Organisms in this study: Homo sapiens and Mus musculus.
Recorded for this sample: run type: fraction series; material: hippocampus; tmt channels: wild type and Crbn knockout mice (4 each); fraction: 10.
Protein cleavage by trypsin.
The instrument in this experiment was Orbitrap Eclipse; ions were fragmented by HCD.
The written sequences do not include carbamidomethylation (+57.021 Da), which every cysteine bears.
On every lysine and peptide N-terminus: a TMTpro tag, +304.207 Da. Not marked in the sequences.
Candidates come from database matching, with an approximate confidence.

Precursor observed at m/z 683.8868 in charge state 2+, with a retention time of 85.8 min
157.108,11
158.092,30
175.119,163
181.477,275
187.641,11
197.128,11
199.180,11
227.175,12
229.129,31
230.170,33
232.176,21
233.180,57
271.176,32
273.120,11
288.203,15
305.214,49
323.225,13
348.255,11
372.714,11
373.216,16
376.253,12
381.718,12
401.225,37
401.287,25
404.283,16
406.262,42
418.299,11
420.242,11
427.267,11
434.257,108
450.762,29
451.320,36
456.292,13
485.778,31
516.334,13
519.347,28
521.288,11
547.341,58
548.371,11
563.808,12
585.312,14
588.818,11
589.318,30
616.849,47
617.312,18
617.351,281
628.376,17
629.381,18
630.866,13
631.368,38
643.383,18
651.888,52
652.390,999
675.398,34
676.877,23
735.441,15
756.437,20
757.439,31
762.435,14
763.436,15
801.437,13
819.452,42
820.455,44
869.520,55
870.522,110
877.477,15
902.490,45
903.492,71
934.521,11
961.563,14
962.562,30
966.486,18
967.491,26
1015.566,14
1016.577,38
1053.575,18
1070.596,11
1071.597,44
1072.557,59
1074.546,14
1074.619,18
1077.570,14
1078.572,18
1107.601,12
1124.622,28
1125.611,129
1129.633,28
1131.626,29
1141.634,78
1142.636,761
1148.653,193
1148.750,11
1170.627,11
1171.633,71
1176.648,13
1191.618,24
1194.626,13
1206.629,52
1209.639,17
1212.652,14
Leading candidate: EIQSGM[Oxidation]LLR
Probability: 90%
Modified residues: oxidation on M6; Calculated mass: 1365.7611 Da; Share of listed intensity explained: 17%; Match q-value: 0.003; Precursor neutral mass: 1365.759 Da; Stretches of unproven order: none
Fragment matches: 175.12 y_1, 288.20 y_2, 401.29 y_3, 434.26 b_1, 547.34 b_2, 675.40 b_3, 762.44 b_4, 819.45 b_5, 966.49 b_6, 157.11 y_1-H2O, 158.09 y_1-NH3, 271.18 y_2-NH3, 628.38 y_6-CH4SO, 756.44 y_7-CH4SO, 869.52 y_8-CH4SO, 801.44 b_5-H2O, 902.49 b_6-CH4SO, 406.26 a_1, 519.35 a_2, 651.89 prec-CH4SO++, 305.21 whole tag, 820.46 b_5 isotope